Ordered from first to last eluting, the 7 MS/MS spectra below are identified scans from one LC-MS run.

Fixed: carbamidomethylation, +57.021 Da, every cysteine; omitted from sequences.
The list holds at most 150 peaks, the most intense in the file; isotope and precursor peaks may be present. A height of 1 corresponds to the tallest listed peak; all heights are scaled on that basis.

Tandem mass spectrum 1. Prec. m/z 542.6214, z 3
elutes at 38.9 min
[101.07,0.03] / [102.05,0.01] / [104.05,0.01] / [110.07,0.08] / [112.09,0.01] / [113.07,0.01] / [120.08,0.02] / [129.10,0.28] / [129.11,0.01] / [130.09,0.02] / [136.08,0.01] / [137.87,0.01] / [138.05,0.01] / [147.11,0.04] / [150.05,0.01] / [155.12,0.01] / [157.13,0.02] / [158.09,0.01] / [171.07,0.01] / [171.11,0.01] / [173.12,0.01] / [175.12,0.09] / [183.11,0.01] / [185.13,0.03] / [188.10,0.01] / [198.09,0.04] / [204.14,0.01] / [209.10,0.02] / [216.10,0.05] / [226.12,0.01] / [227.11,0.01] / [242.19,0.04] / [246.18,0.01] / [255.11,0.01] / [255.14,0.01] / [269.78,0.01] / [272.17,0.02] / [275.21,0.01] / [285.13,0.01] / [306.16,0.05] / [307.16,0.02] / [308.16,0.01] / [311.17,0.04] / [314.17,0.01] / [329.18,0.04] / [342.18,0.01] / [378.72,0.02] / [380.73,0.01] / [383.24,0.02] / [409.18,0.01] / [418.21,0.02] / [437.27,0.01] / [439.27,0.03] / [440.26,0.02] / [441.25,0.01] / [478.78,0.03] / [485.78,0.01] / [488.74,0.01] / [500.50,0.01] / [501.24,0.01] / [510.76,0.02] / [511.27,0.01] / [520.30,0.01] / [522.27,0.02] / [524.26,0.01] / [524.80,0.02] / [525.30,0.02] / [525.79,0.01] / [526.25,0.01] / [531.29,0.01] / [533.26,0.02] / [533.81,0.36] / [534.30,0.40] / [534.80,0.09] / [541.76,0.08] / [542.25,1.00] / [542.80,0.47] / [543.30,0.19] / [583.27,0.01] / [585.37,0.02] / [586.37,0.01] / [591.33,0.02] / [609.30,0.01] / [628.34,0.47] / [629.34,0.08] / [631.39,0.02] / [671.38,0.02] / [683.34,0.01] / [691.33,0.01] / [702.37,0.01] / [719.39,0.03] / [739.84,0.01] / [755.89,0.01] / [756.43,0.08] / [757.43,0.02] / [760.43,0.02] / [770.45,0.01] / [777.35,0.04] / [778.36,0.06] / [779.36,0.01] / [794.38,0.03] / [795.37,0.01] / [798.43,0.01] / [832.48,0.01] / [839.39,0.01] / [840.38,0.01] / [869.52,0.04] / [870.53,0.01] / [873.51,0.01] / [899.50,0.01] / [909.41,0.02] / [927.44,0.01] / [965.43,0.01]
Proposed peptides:
- HAEALSGQLQAHHVK: 90%
PTMs: none | Calculated mass: 1624.8434 Da | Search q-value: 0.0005 | Observed mass: 1624.842 Da | Order not fixed by the main ion series: H1-A2, E3-A4, G7-Q8
Fragment matches: 101.07 -> immonium Q, 102.05 -> immonium E, 110.07 -> immonium H, 129.10 -> y(1)-H2O, 130.09 -> y(1)-NH3, 147.11 -> y(1), 209.10 -> b(2), 246.18 -> y(2), 383.24 -> y(3), 409.18 -> b(4), 520.30 -> y(4), 522.27 -> b(5), 591.33 -> y(5), 609.30 -> b(6), 702.37 -> y(6)-NH3, 719.39 -> y(6), 777.35 -> b(8)-NH3, 794.38 -> b(8), 832.48 -> y(7)
Probable co-eluting peptide: QSLKPLGGER, 2+, precursor 542.81. Ions: 175.12 -> y(1), 216.10 -> b(2), 329.18 -> b(3), 418.21 -> y(4), 531.29 -> y(5), 628.34 -> y(6), 756.43 -> y(7), 869.52 -> y(8)

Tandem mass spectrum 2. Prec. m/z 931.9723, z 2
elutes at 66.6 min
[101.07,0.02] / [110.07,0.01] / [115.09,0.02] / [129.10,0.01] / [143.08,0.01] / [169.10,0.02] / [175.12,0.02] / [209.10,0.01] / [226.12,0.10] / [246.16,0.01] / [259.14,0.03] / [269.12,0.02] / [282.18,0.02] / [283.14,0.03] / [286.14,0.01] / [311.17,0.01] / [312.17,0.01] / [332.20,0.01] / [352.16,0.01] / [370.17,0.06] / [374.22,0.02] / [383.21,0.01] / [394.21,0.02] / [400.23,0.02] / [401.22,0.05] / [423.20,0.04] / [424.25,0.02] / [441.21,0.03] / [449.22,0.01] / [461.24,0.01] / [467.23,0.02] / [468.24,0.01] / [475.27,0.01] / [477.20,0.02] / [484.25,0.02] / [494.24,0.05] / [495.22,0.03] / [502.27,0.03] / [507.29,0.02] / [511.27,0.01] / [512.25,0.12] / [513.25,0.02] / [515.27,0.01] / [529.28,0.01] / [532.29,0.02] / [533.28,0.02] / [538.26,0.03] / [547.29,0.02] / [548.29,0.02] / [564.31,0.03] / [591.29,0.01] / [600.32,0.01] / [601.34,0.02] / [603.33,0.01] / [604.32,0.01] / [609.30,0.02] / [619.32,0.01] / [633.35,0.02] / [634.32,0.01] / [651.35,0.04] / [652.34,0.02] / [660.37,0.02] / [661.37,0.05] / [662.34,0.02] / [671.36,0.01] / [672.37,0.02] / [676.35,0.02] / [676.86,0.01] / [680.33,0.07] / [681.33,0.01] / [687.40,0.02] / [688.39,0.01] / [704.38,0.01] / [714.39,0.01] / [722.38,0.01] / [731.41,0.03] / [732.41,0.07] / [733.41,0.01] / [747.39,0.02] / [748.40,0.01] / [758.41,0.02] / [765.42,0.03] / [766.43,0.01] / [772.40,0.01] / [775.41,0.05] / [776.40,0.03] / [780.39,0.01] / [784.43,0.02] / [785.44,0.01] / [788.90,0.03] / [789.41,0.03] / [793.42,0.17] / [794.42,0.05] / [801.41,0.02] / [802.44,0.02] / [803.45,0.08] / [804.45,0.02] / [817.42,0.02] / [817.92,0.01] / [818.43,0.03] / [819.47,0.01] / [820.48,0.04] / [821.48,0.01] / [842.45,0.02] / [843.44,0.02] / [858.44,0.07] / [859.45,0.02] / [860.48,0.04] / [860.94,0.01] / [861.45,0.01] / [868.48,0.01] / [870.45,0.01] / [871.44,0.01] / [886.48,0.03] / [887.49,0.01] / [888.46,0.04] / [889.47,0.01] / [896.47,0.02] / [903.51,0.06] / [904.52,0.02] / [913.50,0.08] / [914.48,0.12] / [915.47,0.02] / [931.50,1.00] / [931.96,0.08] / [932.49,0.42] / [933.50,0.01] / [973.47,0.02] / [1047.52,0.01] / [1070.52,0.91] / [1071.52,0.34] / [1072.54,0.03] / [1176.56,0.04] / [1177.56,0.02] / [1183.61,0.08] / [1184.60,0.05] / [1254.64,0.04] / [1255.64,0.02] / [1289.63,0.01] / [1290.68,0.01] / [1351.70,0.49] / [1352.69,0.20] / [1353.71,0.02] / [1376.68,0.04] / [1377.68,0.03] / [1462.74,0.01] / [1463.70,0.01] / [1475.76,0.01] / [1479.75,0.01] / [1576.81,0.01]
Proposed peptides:
- AASGPQPAIPDGEAVQQAR: 99%
PTMs: none | Calculated mass: 1861.9282 Da | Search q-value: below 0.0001 | Observed mass: 1861.930 Da | Order not fixed by the main ion series: G12-E13
Fragment matches: 101.07 -> immonium Q, 115.09 -> a(2), 143.08 -> b(2), 169.10 -> int. PA, 175.12 -> y(1), 226.12 -> int. PQ, 246.16 -> y(2), 269.12 -> b(4)-H2O, 282.18 -> int. PAI, 283.14 -> int. GPQ, 370.17 -> int. SGPQ, 374.22 -> y(3), 394.21 -> int. PQPA, 484.25 -> a(6), 494.24 -> b(6)-H2O, 495.22 -> b(6)-NH3, 502.27 -> y(4), 507.29 -> int. PQPAI, 512.25 -> b(6), 513.25 -> b(6) 13C, 591.29 -> b(7)-H2O, 601.34 -> y(5), 609.30 -> b(7), 652.34 -> a(8), 672.37 -> y(6), 676.35 -> y(13) 2+, 676.86 -> y(13) 2+ 13C, 680.33 -> b(8), 681.33 -> b(8) 13C, 765.42 -> a(9), 766.43 -> a(9) 13C, 775.41 -> b(9)-H2O, 776.40 -> b(9)-NH3, 780.39 -> y(15)-NH3 2+, 788.90 -> y(15) 2+, 789.41 -> y(15) 2+ 13C, 793.42 -> b(9), 794.42 -> b(9) 13C, 817.42 -> y(16) 2+, 817.92 -> y(16) 2+ 13C, 858.44 -> y(8), 859.45 -> y(8) 13C, 860.94 -> y(17) 2+, 973.47 -> y(9), 1070.52 -> y(10), 1071.52 -> y(10) 13C, 1183.61 -> y(11), 1184.60 -> y(11) 13C, 1254.64 -> y(12), 1255.64 -> y(12) 13C, 1351.70 -> y(13), 1352.69 -> y(13) 13C, 1462.74 -> y(14)-NH3, 1479.75 -> y(14), 1576.81 -> y(15)

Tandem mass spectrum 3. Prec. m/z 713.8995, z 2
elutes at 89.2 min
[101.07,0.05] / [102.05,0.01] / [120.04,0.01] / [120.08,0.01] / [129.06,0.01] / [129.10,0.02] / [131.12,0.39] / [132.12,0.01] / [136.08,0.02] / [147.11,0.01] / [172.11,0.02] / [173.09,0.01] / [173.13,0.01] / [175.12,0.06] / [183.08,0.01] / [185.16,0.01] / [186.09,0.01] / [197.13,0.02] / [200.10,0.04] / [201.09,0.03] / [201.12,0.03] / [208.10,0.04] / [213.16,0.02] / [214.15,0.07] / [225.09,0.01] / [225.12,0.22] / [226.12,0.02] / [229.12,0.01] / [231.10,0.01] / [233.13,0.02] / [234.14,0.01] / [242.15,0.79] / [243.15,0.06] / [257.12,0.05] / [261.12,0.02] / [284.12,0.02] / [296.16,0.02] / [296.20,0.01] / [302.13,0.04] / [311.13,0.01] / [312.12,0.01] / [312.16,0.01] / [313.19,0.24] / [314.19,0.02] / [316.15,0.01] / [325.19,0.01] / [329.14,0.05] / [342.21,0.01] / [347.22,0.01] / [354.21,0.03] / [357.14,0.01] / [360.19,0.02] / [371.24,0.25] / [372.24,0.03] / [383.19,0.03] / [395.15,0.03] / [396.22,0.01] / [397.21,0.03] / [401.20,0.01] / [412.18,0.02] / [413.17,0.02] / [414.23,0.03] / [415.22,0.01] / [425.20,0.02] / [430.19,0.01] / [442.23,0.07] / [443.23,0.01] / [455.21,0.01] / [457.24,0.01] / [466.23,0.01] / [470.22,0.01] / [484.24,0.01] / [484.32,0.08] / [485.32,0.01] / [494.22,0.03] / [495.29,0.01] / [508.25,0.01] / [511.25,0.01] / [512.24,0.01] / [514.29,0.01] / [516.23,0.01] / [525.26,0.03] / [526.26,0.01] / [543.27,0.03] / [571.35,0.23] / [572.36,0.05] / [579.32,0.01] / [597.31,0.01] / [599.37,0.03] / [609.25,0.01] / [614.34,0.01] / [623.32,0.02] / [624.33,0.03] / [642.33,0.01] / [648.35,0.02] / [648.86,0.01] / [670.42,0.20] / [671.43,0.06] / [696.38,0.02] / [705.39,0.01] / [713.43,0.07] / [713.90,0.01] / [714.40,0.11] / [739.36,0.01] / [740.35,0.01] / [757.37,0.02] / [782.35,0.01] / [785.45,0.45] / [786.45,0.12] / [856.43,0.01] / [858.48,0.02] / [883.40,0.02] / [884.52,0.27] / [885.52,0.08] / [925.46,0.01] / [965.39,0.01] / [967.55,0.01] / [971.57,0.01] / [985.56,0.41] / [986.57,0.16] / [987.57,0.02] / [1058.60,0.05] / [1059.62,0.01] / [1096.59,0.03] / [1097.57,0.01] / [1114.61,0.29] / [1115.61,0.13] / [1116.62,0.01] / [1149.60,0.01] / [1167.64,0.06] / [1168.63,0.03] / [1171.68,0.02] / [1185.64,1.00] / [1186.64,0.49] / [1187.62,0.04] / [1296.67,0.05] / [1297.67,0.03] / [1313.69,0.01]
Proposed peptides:
- LQAETVDVSLPVR: 99%
PTMs: none | Calculated mass: 1425.7827 Da | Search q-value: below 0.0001 | Observed mass: 1425.784 Da | Order not fixed by the main ion series: P11-V12
Fragment matches: 101.07 -> immonium Q, 102.05 -> immonium E, 172.11 -> int. QA-CO, 173.09 -> int. AE-CO, 173.13 -> int. TV-CO, 175.12 -> y(1), 183.08 -> int. AE-H2O, 197.13 -> int. PV, 200.10 -> int. QA, 201.09 -> int. AE, 201.12 -> int. TV, 214.15 -> a(2), 225.12 -> b(2)-NH3, 226.12 -> b(2)-NH3 13C, 231.10 -> int. ET, 242.15 -> b(2), 243.15 -> b(2) 13C, 284.12 -> int. AET-H2O, 296.16 -> b(3)-NH3, 302.13 -> int. AET, 311.13 -> int. QAE-H2O, 313.19 -> b(3), 314.19 -> b(3) 13C, 316.15 -> int. TVD, 329.14 -> int. QAE, 354.21 -> y(3)-NH3, 371.24 -> y(3), 372.24 -> y(3) 13C, 401.20 -> int. AETV, 414.23 -> a(4), 415.22 -> int. TVDV, 425.20 -> b(4)-NH3, 430.19 -> int. QAET, 442.23 -> b(4), 443.23 -> b(4) 13C, 484.32 -> y(4), 485.32 -> y(4) 13C, 525.26 -> b(5)-H2O, 543.27 -> b(5), 571.35 -> y(5), 572.36 -> y(5) 13C, 624.33 -> b(6)-H2O, 648.35 -> y(12)-H2O 2+, 648.86 -> y(12)-H2O 2+ 13C, 670.42 -> y(6), 671.43 -> y(6) 13C, 713.90 -> p 2+, 739.36 -> b(7)-H2O, 757.37 -> b(7), 785.45 -> y(7), 786.45 -> y(7) 13C, 856.43 -> b(8), 884.52 -> y(8), 885.52 -> y(8) 13C, 925.46 -> b(9)-H2O, 967.55 -> y(9)-H2O, 985.56 -> y(9), 986.57 -> y(9) 13C, 987.57 -> y(9) 13C2, 1096.59 -> y(10)-H2O, 1097.57 -> y(10)-NH3, 1114.61 -> y(10), 1115.61 -> y(10) 13C, 1116.62 -> y(10) 13C2, 1167.64 -> y(11)-H2O, 1168.63 -> y(11)-H2O 13C, 1185.64 -> y(11), 1186.64 -> y(11) 13C, 1296.67 -> y(12)-NH3, 1297.67 -> y(12)-NH3 13C, 1313.69 -> y(12)

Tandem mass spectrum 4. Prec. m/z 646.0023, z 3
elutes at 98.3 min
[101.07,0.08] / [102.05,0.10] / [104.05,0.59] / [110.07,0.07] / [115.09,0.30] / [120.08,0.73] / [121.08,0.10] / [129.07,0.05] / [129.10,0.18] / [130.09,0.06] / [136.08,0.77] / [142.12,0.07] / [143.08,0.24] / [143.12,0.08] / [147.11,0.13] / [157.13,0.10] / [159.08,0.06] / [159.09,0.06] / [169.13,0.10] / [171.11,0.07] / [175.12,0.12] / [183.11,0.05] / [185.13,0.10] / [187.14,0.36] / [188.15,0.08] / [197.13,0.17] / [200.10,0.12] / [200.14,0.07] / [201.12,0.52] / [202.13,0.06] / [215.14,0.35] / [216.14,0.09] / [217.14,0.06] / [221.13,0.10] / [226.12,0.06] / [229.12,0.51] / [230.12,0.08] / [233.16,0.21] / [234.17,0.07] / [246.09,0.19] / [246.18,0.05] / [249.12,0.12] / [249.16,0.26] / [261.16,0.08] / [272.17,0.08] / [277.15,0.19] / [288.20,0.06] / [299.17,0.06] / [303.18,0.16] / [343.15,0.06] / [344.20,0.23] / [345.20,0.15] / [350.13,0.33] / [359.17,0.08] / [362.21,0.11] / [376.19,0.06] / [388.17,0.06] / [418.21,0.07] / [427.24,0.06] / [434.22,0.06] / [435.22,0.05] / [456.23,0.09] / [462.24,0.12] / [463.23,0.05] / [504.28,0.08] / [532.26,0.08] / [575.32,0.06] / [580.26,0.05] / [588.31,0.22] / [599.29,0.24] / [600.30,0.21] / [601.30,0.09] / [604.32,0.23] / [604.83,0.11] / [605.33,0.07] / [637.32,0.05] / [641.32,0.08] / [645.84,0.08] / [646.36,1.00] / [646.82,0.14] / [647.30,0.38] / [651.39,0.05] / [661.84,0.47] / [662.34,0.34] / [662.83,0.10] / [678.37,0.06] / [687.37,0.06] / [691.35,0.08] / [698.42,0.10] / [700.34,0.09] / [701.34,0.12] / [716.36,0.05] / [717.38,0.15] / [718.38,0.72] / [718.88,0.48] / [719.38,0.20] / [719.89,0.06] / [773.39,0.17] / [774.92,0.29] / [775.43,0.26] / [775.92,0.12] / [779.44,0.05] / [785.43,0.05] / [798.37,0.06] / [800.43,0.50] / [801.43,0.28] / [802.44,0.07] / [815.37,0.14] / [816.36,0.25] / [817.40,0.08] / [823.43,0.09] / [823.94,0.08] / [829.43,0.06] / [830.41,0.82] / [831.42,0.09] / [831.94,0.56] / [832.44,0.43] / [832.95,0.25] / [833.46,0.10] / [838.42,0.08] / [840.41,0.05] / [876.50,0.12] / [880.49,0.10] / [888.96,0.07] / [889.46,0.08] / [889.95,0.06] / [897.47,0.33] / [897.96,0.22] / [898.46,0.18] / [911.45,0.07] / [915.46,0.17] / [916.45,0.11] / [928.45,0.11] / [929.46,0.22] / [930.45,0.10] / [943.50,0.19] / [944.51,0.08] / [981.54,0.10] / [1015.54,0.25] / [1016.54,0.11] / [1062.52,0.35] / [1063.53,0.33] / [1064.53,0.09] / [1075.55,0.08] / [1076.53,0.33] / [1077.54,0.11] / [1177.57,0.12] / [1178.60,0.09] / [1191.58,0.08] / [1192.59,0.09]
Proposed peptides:
- AAMNLIDAERAELLYSR: 99%
PTMs: none | Calculated mass: 1934.9884 Da | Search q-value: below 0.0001 | Observed mass: 1934.985 Da | Order not fixed by the main ion series: A8-E9, R10-S16
Fragment matches: 102.05 -> immonium E, 104.05 -> immonium M, 115.09 -> a(2), 136.08 -> immonium Y, 143.08 -> b(2), 175.12 -> y(1), 359.17 -> int. MNL, 388.17 -> b(4), 504.28 -> y(8) 2+, 604.32 -> y(10) 2+, 661.84 -> y(11) 2+, 662.34 -> y(11) 2+ 13C, 718.38 -> y(12) 2+, 718.88 -> y(12) 2+ 13C, 719.38 -> y(12) 2+ 13C2, 719.89 -> y(12) 2+ 13C3, 774.92 -> y(13) 2+, 775.43 -> y(13) 2+ 13C, 775.92 -> y(13) 2+ 13C2, 823.43 -> y(14)-NH3 2+, 823.94 -> y(14)-NH3 2+ 13C, 831.94 -> y(14) 2+, 832.44 -> y(14) 2+ 13C, 832.95 -> y(14) 2+ 13C2, 888.96 -> y(15)-NH3 2+, 889.46 -> y(15)-NH3 2+ 13C, 897.47 -> y(15) 2+, 897.96 -> y(15) 2+ 13C, 898.46 -> y(15) 2+ 13C2
Probable co-eluting peptide: VEFDPQLWEK, 2+, precursor 645.82. Ions: 147.11 -> y(1), 229.12 -> b(2), 462.24 -> y(3), 575.32 -> y(4), 800.43 -> y(6), 915.46 -> y(7), 1062.52 -> y(8)

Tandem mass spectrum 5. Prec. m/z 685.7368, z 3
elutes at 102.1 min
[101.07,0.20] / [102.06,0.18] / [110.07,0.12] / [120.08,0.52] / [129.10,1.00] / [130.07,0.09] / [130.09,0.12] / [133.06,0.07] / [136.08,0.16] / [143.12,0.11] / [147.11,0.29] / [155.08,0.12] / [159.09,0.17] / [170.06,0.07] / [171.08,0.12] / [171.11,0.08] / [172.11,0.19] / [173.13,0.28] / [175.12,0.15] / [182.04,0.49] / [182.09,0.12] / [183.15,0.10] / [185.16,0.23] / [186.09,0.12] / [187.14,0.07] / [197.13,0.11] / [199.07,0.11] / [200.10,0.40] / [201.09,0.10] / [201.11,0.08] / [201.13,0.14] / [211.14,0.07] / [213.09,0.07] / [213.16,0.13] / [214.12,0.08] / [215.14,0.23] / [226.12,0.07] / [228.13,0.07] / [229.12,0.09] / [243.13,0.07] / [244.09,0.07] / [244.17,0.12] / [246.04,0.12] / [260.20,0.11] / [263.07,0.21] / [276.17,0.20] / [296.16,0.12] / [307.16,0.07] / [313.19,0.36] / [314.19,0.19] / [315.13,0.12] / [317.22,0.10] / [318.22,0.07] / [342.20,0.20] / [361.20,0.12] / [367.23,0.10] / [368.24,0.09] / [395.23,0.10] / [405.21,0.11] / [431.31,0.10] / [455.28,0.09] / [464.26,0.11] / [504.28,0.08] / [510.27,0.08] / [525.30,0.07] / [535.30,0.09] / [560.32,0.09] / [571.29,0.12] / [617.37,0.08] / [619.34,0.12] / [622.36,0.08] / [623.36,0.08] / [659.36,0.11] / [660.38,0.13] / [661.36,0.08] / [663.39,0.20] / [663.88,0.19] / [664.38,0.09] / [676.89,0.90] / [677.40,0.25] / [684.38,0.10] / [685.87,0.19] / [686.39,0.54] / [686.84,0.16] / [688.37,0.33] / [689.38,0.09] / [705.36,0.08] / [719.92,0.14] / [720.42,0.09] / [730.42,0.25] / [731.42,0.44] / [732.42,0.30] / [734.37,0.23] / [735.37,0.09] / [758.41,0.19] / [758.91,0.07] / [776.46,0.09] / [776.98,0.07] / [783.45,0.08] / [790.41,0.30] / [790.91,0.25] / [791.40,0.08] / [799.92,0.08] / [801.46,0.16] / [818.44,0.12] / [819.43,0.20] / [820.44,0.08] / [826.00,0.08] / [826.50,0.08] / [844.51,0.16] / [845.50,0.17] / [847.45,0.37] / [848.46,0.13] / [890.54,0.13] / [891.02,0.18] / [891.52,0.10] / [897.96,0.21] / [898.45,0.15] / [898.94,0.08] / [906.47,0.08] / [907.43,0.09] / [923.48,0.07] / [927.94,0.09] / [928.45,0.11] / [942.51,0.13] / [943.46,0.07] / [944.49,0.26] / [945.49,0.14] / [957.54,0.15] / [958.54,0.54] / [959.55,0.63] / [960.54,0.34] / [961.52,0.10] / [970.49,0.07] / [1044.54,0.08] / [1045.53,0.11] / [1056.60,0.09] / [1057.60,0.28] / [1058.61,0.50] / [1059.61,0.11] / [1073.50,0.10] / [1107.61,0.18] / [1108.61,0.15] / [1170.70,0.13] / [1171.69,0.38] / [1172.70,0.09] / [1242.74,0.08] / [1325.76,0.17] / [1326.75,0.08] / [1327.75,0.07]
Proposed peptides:
- FKEVILPLADKLGAAVGASR: 90%
PTMs: none | Calculated mass: 2054.1888 Da | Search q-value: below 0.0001 | Observed mass: 2054.189 Da | Order not fixed by the main ion series: F1-K2, P7-K11, G13-A14, A15-S19
Fragment matches: 102.06 -> immonium E, 120.08 -> immonium F, 175.12 -> y(1), 276.17 -> b(2), 405.21 -> b(3), 504.28 -> b(4), 560.32 -> y(6), 617.37 -> b(5), 663.39 -> y(14) 2+, 663.88 -> y(14) 2+ 13C, 688.37 -> y(8), 689.38 -> y(8) 13C, 719.92 -> y(15) 2+, 720.42 -> y(15) 2+ 13C, 776.46 -> y(16) 2+, 783.45 -> y(9)-H2O, 801.46 -> y(9), 826.00 -> y(17) 2+, 826.50 -> y(17) 2+ 13C, 890.54 -> y(18) 2+, 1325.76 -> y(14)
Probable co-eluting peptide: DM(+15.99)GGTPDLM(+15.99)FIIDTNKEK, 3+, precursor 686.32. Ions: 147.11 -> y(1), 263.07 -> b(2), 619.34 -> y(5), 734.37 -> y(6), 847.45 -> y(7), 960.54 -> y(8), 1107.61 -> y(9)

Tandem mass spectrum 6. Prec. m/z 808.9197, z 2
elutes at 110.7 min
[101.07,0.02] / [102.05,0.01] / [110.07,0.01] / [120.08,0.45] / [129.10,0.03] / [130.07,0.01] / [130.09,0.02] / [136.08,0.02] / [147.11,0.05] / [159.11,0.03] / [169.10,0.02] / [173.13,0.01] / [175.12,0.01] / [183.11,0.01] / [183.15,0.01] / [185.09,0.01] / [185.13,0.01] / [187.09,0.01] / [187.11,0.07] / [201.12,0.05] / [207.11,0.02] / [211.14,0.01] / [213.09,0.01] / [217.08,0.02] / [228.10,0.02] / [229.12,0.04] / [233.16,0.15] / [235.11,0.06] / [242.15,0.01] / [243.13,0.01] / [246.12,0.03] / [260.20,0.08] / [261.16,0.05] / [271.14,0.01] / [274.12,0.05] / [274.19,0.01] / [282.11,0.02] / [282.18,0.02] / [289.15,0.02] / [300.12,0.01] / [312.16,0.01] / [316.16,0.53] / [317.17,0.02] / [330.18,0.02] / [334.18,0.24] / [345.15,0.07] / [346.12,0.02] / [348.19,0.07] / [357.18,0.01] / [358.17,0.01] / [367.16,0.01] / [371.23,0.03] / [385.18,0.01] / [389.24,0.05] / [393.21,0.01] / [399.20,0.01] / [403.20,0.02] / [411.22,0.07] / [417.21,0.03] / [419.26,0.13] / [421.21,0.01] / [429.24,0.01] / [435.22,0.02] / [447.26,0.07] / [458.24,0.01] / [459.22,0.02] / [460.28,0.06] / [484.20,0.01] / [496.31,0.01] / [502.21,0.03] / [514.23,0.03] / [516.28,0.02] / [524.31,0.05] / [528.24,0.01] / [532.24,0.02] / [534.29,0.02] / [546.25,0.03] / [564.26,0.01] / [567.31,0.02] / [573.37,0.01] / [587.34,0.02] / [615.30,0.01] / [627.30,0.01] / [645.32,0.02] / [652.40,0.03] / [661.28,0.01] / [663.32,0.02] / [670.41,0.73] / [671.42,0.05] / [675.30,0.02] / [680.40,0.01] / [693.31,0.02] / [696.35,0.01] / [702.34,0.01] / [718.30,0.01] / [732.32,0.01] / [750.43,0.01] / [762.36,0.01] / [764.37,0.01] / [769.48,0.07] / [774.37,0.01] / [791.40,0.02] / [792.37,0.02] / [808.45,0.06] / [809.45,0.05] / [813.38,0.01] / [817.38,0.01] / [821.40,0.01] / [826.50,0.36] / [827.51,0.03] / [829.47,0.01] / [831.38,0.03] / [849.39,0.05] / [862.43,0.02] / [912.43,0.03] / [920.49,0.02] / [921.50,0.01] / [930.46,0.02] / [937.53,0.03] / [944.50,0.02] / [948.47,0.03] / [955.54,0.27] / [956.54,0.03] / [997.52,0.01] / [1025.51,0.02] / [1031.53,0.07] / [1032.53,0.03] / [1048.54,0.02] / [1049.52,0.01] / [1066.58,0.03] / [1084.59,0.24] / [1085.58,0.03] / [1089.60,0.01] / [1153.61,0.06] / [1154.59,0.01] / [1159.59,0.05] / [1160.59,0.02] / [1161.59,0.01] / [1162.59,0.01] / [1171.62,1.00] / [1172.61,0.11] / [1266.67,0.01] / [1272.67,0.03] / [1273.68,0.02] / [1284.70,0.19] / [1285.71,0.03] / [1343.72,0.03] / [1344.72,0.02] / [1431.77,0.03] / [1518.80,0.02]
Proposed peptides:
- SWALQSDEILAEVR: 90%
PTMs: none | Calculated mass: 1615.8206 Da | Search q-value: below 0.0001 | Observed mass: 1615.825 Da | Order not fixed by the main ion series: S1-W2, E8-I9, L10-E12
Fragment matches: 101.07 -> immonium Q, 102.05 -> immonium E, 175.12 -> y(1), 246.12 -> a(2), 274.12 -> b(2), 274.19 -> y(2), 345.15 -> b(3), 458.24 -> b(4), 516.28 -> y(9) 2+, 587.34 -> y(5), 829.47 -> y(7), 944.50 -> y(8), 1031.53 -> y(9), 1032.53 -> y(9) 13C, 1159.59 -> y(10), 1160.59 -> y(10) 13C, 1161.59 -> y(10) 13C2, 1162.59 -> y(10) 13C3, 1272.67 -> y(11), 1273.68 -> y(11) 13C, 1343.72 -> y(12), 1344.72 -> y(12) 13C
Probable co-eluting peptide: VSFISEEGVPLAELK, 2+, precursor 809.44. Ions: 147.11 -> y(1), 187.11 -> b(2), 260.20 -> y(2), 334.18 -> b(3), 389.24 -> y(3), 447.26 -> b(4), 460.28 -> y(4), 534.29 -> b(5), 670.41 -> y(6), 769.48 -> y(7), 792.37 -> b(7), 826.50 -> y(8), 849.39 -> b(8), 955.54 -> y(9), 1084.59 -> y(10), 1171.62 -> y(11), 1284.70 -> y(12), 1431.77 -> y(13), 1518.80 -> y(14)

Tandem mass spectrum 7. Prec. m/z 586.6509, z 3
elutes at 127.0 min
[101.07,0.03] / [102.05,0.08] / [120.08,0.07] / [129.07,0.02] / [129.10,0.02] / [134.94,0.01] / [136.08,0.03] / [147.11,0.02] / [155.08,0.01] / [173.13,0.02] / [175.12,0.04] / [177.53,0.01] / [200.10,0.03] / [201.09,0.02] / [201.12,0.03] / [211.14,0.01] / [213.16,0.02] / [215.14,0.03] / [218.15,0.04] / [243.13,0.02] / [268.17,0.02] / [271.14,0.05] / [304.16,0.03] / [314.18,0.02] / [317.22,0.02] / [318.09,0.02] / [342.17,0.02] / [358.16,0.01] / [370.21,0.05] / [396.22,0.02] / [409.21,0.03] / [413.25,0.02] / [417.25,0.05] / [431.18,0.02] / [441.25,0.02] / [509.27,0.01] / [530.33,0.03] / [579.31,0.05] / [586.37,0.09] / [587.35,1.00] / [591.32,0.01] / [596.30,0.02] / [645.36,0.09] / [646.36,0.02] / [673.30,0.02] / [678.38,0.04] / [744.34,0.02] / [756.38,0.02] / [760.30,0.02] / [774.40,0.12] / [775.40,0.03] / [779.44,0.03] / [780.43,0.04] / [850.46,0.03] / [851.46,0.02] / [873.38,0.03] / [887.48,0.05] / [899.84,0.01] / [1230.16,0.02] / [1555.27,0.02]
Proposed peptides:
- GAGPLEALAQATVAVFDK: 99%
PTMs: none | Calculated mass: 1756.9359 Da | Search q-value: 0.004 | Observed mass: 1756.931 Da | Order not fixed by the main ion series: G1-A2, G3-L5, E6-A7, L8-A9, A14-V15, F16-D17
Fragment matches: 101.07 -> a(2), 102.05 -> immonium E, 120.08 -> immonium F, 129.07 -> b(2), 129.10 -> y(1)-H2O, 147.11 -> y(1), 268.17 -> int. GPL, 271.14 -> int. AQA, 396.22 -> b(5), 409.21 -> y(3), 579.31 -> y(5), 596.30 -> b(7), 678.38 -> y(6), 779.44 -> y(7), 780.43 -> b(9), 850.46 -> y(8), 851.46 -> y(8) 13C
Probable co-eluting peptide: LSDDIEAEIEDLLER, 3+, precursor 587.29. Ions: 175.12 -> y(1), 201.12 -> b(2), 304.16 -> y(2), 417.25 -> y(3), 431.18 -> b(4), 645.36 -> y(5), 673.30 -> b(6), 744.34 -> b(7), 774.40 -> y(6), 873.38 -> b(8), 887.48 -> y(7)

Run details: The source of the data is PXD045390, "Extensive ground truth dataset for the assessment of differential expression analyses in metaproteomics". Proteolysis: trypsin. Acquisition: HCD on Orbitrap Exploris 480.